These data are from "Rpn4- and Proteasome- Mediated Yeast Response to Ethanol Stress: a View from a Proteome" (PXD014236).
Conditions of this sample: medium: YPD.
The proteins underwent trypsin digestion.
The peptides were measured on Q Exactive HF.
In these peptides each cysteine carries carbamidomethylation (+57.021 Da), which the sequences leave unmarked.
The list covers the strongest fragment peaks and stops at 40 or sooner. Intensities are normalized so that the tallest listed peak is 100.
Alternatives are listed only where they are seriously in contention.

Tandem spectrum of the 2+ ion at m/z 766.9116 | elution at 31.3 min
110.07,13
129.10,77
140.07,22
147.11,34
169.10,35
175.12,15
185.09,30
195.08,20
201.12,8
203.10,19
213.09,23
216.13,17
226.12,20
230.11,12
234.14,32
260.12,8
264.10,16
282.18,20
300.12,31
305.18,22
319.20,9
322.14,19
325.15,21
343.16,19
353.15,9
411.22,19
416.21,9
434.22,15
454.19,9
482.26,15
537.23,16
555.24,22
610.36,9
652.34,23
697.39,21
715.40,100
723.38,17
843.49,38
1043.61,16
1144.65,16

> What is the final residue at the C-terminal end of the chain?
That is lysine (K).

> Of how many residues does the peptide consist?
The peptide is 15 residues long.

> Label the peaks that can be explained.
[(129.10, "y1-H2O"), (147.11, "y1"), (169.10, "int PA"), (201.12, "int TV"), (203.10, "a2"), (213.09, "b2-H2O"), (216.13, "y2-H2O"), (234.14, "y2"), (260.12, "int TSA"), (282.18, "int PAI"), (300.12, "b3-H2O"), (305.18, "y3"), (411.22, "int PAIE"), (416.21, "y4-H2O"), (434.22, "y4"), (482.26, "int PAIEA"), (697.39, "y7-H2O"), (715.40, "y7"), (843.49, "y8"), (1043.61, "y10"), (1144.65, "y11")]

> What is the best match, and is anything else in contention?
ETSATTVKPAIEASK (confidence 99%)

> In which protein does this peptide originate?
Protein KRI1 (KRI1, P42846), residues 33 to 47.